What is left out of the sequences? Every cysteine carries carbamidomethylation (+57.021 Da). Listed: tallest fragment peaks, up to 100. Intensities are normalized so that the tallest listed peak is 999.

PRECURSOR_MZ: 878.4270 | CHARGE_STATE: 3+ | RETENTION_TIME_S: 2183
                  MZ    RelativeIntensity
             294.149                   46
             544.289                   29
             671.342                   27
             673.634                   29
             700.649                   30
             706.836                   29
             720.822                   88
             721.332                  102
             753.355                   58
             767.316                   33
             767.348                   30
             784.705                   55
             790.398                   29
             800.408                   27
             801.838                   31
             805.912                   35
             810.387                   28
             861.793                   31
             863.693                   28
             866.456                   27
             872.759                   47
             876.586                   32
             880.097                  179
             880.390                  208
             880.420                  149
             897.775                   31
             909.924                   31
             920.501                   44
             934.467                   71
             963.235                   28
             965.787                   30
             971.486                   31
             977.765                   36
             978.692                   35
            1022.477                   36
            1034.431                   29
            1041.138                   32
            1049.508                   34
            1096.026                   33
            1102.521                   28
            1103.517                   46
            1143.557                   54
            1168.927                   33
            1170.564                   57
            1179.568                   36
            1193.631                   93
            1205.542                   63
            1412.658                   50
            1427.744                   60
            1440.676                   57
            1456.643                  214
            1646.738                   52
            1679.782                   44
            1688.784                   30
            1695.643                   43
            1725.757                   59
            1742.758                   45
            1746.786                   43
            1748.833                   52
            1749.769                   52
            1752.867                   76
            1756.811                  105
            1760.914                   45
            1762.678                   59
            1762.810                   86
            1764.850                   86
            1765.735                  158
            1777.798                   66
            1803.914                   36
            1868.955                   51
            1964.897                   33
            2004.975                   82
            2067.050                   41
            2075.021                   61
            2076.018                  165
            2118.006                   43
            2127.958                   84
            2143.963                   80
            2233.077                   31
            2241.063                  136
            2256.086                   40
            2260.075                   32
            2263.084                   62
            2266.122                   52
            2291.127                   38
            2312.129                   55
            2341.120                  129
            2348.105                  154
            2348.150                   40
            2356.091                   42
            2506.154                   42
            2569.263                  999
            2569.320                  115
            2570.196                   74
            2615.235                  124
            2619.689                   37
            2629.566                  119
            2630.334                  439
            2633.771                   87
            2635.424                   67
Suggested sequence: GGGLSADAHHMTAPHPEGLGAYLVM(+15.99)K, probability 90%
Modified residues: oxidation on M25 | Elemental formula: C114H177N33O35S2 | Intensity explained: 15% | Bonds covered: 11 of 25 | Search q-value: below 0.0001 | From protein: 3-oxoacyl-[acyl-carrier-protein] synthase 2 (fabF, A0A3M7TJD1) | Taxon: Chryseobacterium nematophagum
Fragment ions: 294.149 (y(2)), 720.822 (b(15)++), 800.408 (y(15)++), 872.759 (precursor-NH3+++), 909.924 (b(19)-H2O++), 934.467 (y(17)++), 1034.431 (b(11)), 1096.026 (y(20)++), 1170.564 (b(24)++), 1193.631 (y(11)), 1427.744 (y(13)), 1803.914 (y(17)-CH4SO), 1964.897 (b(21)), 2004.975 (y(18)), 2076.018 (y(19)), 2127.958 (b(22)), 2241.063 (b(23))

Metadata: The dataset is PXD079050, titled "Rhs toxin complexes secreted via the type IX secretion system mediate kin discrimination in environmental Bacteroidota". Sample from Chryseobacterium nematophagum. Sample details: material: culture supernatant (secreted proteins); time: overnight culture; extract: TCA precipitation. Digestion protease: trypsin. Mass spectrometer: timsTOF HT.